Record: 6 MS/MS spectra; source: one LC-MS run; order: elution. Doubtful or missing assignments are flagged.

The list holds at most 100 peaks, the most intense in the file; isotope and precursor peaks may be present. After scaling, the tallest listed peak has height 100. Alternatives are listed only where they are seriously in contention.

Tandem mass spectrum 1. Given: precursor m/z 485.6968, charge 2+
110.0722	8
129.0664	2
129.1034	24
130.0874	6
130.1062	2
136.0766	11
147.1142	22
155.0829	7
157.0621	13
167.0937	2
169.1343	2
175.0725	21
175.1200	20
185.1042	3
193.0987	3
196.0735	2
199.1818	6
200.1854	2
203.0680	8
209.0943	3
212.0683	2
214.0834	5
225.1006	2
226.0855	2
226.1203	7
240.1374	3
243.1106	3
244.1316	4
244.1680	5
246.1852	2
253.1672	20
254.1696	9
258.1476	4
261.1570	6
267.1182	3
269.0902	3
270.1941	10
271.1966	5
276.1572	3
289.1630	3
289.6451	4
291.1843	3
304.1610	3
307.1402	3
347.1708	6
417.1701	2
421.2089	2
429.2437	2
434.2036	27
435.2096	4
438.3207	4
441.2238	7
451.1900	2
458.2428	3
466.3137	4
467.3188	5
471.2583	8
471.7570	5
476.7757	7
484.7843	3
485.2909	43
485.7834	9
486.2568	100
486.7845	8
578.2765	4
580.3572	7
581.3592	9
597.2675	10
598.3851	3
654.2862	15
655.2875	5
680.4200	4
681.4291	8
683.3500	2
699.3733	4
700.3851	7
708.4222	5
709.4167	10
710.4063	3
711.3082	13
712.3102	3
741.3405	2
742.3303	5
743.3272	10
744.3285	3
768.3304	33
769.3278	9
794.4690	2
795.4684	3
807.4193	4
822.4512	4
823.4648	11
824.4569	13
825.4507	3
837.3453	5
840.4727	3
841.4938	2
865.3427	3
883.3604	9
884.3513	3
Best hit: SS(fo)GGGYSGDR
Probability: 60%
Competing matches: (fo)-SSGGGYSGDR - 20%; S(fo)SGGGYSGDR - 5%
Fragment assignments (first sequence): 136.08 is imm. Y, 175.07 is a2, 175.12 is y1, 203.07 is b2, 347.17 is y3, 417.17 is y4-NH3, 434.20 is y4, 435.21 is y4 iso1, 597.27 is y5, 654.29 is y6, 655.29 is y6 iso1, 711.31 is y7, 712.31 is y7 iso1, 768.33 is y8, 769.33 is y8 iso1, 865.34 is y9-H2O, 883.36 is y9

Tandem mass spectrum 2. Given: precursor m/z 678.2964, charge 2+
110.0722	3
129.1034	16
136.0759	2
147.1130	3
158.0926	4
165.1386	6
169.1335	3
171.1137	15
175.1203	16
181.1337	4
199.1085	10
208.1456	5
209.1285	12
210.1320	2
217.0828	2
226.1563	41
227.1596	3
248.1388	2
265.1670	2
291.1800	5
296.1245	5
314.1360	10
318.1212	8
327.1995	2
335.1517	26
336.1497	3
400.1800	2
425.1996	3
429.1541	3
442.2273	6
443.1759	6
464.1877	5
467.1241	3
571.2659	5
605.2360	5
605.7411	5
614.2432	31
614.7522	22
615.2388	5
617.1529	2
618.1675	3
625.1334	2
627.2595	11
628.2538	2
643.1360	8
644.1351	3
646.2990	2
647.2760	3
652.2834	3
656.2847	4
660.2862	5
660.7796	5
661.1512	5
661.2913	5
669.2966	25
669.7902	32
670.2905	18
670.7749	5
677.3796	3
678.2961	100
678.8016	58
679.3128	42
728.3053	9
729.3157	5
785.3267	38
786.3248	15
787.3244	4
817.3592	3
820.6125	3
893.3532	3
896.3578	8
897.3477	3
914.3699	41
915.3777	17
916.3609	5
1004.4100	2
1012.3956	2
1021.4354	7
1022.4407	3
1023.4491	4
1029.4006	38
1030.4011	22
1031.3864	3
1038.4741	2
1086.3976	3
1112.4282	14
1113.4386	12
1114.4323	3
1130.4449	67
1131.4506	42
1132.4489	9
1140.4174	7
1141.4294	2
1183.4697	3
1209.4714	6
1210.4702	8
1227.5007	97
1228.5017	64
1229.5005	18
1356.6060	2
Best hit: KPTDEGTYEC(cam)R
Probability: 99%
Modified residues: carbamidomethylation on C10
Calculated mass: 1354.5823 Da
Mass error: -3.0 ppm
Bonds covered: 10 of 10
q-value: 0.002
Fragment assignments: 136.08 is imm. Y, 158.09 is y1-NH3, 171.11 is int(PT-CO), 175.12 is y1, 199.11 is int(PT), 208.15 is b2-H2O, 209.13 is b2-NH3, 210.13 is b2-NH3 iso1, 217.08 is int(TD), 226.16 is b2, 227.16 is b2 iso1, 296.12 is int(PTD-H2O), 314.14 is int(PTD), 318.12 is y2-NH3, 327.20 is b3, 335.15 is y2, 425.20 is b4-NH3, 442.23 is b4, 443.18 is int(PTDE), 464.19 is y3, 571.27 is b5, 605.24 is y10-H2O^2, 605.74 is y10-H2O^2 iso1, 614.24 is y10^2, 627.26 is y4, 669.30 is parent-H2O^2, 669.79 is parent-NH3^2, 670.29 is parent-NH3^2 iso1, 678.30 is parent^2, 678.80 is parent^2 iso1, 728.31 is y5, 785.33 is y6, 786.32 is y6 iso1, 787.32 is y6 iso2, 896.36 is y7-H2O, 897.35 is y7-NH3, 914.37 is y7, 915.38 is y7 iso1, 1004.41 is b9-NH3, 1021.44 is b9, 1022.44 is b9 iso1, 1023.45 is b9 iso2, 1029.40 is y8, 1030.40 is y8 iso1, 1112.43 is y9-H2O, 1113.44 is y9-H2O iso1, 1114.43 is y9-H2O iso2, 1130.44 is y9, 1131.45 is y9 iso1, 1132.45 is y9 iso2, 1209.47 is y10-H2O, 1210.47 is y10-NH3, 1227.50 is y10, 1228.50 is y10 iso1, 1229.50 is y10 iso2

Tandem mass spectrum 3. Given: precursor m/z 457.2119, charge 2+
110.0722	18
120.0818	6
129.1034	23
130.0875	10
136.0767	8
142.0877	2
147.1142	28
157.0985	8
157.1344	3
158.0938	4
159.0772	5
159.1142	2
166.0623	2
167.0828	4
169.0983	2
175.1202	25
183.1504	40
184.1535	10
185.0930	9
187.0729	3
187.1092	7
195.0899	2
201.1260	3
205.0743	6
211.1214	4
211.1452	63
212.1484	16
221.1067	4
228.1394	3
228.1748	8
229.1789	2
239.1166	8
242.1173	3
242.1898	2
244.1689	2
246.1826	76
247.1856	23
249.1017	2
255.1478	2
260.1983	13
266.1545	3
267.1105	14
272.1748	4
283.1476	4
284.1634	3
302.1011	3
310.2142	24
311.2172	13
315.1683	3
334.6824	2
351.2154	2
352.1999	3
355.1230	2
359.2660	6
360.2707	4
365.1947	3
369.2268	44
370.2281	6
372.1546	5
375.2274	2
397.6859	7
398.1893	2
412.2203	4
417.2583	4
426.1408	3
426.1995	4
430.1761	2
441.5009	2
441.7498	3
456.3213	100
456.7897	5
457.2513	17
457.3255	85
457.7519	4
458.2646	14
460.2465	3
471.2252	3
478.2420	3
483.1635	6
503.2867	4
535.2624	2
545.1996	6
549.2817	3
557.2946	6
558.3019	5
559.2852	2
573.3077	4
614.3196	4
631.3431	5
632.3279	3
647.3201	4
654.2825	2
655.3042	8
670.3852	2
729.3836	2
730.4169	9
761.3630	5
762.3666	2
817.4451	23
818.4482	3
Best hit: (fo)-THYDPPR
Probability: 85%
Competing matches: something unlisted - 15%
Modified residues: formylation on the N-terminus
Calculated mass: 912.4090 Da
Mass error: +0.3 ppm
Bonds covered: 5 of 6
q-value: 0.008
Fragment assignments: 110.07 is imm. H, 136.08 is imm. Y, 158.09 is y1-NH3, 175.12 is y1, 239.12 is a2, 249.10 is b2-H2O, 255.15 is y2-NH3, 267.11 is b2, 272.17 is y2, 351.22 is y3-H2O, 352.20 is y3-NH3, 369.23 is y3, 370.23 is y3 iso1, 430.18 is b3, 545.20 is b4, 647.32 is y5

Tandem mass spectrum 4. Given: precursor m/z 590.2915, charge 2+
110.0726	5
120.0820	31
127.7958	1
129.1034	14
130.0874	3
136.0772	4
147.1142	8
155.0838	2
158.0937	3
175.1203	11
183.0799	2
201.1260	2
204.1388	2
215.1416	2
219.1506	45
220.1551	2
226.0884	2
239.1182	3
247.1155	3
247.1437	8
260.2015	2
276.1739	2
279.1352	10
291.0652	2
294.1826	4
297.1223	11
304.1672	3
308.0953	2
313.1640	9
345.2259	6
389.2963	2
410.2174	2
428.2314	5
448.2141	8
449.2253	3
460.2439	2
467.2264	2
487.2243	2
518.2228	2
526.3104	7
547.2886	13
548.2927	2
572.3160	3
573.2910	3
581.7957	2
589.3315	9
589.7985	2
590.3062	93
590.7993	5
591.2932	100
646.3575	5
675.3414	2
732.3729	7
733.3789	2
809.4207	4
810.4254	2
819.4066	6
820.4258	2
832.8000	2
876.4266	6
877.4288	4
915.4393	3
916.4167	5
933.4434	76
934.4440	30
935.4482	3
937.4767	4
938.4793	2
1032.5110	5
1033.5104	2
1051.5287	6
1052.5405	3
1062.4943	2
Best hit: FVGGSGQVSE(cam)R
Probability: 75%
Competing matches: something unlisted - 25%
Fragment assignments: 120.08 is imm. F, 158.09 is y1-NH3, 175.12 is y1, 219.15 is a2, 220.16 is a2 iso1, 247.14 is b2, 276.17 is a3, 304.17 is b3, 467.23 is y9^2, 547.29 is y4, 548.29 is y4 iso1, 675.34 is y5, 732.37 is b8, 733.38 is b8 iso1, 819.41 is b9, 876.43 is y8, 877.43 is y8 iso1, 915.44 is y9-H2O, 916.42 is y9-NH3, 933.44 is y9, 934.44 is y9 iso1, 935.45 is y9 iso2, 1032.51 is y10, 1033.51 is y10 iso1

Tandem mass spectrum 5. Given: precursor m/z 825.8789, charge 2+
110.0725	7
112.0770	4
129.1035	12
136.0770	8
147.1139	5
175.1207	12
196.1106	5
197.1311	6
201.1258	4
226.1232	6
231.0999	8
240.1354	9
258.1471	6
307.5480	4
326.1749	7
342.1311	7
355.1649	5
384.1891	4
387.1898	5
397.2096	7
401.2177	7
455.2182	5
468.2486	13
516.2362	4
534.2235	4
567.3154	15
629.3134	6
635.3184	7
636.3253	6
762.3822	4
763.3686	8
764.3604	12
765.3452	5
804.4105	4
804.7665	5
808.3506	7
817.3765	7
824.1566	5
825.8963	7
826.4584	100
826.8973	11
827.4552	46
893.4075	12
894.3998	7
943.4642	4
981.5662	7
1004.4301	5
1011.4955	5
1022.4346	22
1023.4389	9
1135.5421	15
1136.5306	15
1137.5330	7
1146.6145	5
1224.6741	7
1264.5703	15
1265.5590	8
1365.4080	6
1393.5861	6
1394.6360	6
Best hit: KT(fo)EELEEESFPER
Probability: 35%
Competing matches: K(fo)TEELEEESFPER - 30%; (fo)-KTEELEEESFPER - 25%
Fragment assignments (first sequence): 175.12 is y1, 240.14 is b2-H2O, 258.15 is b2, 384.19 is y3-NH3, 387.19 is b3, 401.22 is y3, 516.24 is b4, 629.31 is b5, 635.32 is y5, 636.33 is y5 iso1, 764.36 is y6, 817.38 is parent-NH3^2, 893.41 is y7, 1004.43 is y8-H2O, 1022.43 is y8, 1023.44 is y8 iso1, 1135.54 is y9, 1264.57 is y10

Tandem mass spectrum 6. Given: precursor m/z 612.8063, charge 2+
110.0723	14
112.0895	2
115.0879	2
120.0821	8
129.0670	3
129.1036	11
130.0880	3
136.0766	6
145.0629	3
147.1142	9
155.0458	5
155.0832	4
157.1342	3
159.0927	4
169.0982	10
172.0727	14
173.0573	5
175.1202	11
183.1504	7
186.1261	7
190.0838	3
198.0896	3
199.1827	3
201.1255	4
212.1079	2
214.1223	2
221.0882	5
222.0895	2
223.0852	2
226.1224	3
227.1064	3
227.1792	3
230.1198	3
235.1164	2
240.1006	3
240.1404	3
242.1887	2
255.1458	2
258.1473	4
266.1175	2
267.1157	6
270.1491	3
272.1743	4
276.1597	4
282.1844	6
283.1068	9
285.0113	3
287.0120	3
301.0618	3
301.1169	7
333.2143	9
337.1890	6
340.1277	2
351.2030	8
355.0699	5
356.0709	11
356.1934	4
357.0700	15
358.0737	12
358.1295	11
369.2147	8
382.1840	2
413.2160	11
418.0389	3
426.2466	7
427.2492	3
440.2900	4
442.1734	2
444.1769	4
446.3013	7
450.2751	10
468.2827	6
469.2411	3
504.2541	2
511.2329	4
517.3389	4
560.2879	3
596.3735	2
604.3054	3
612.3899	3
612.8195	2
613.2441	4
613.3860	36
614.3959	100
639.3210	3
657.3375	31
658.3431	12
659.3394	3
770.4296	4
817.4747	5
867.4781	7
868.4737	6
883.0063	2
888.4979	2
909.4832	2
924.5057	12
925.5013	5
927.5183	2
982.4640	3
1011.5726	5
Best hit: GS(fo)QGPLPFHEK
Probability: 45%
Competing matches: (fo)-GSQGPLPFHEK - 40%; something unlisted - 15%
Fragment assignments (first sequence): 110.07 is imm. H, 120.08 is imm. F, 129.10 is y1-H2O, 130.09 is y1-NH3, 145.06 is a2, 147.11 is y1, 155.05 is b2-H2O, 173.06 is b2, 258.15 is y2-H2O, 276.16 is y2, 283.11 is b3-H2O, 301.12 is b3, 340.13 is b4-H2O, 413.22 is y3, 511.23 is int(PFHE), 560.29 is y4, 604.31 is parent-NH3^2, 639.32 is y5-H2O, 657.34 is y5, 658.34 is y5 iso1, 770.43 is y6, 867.48 is y7, 868.47 is y7 iso1, 924.51 is y8, 925.50 is y8 iso1

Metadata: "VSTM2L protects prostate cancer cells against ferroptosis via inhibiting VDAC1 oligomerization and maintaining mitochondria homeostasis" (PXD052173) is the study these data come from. The specimen is from Homo sapiens. Experimental condition: strain: LNCaP; material: cells; health: prostate cancer; genotype: overexpression of Flag-VDAC1; treatment: anti-Flag pull-down of VDAC1; extract: anti-Flag immunoprecipitate, gel bands. The peptides come from proteins digested with trypsin. Spectra were recorded on Q Exactive HF using HCD fragmentation.